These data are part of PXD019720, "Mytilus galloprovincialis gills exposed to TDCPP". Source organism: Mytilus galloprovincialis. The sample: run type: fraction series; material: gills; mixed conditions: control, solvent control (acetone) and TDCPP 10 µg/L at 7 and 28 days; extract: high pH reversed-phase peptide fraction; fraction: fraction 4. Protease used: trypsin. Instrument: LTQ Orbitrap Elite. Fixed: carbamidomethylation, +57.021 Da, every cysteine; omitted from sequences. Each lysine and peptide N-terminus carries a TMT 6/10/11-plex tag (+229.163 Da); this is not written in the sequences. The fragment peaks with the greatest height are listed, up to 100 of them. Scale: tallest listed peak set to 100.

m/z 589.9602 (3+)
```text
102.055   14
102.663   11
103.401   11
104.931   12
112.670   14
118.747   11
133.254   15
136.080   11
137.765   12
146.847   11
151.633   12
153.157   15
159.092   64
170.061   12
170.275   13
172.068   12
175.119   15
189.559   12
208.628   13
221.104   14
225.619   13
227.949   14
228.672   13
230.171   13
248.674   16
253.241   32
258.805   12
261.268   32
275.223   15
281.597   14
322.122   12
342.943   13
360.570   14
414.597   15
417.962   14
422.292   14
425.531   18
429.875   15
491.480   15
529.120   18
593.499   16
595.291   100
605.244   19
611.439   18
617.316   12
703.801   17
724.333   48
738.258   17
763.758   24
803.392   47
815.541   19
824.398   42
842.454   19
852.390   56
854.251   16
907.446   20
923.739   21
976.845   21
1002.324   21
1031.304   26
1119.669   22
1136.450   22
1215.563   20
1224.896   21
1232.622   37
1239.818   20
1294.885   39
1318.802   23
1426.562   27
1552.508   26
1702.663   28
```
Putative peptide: YSDEQLWQWQR (0.98)
Precursor error: +0.5 ppm; Share of listed intensity explained: 28%; Backbone bonds with an ion: 6 of 10; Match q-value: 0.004; Residues the ladder does not order: Y1-D3, Q8-Q10
Matched peaks:
102.055	imm(E)
159.092	imm(W)
175.119	y1
230.171	cleaved tag
595.291	b3
617.316	y4
724.333	b4
803.392	y5
824.398	a5
852.390	b5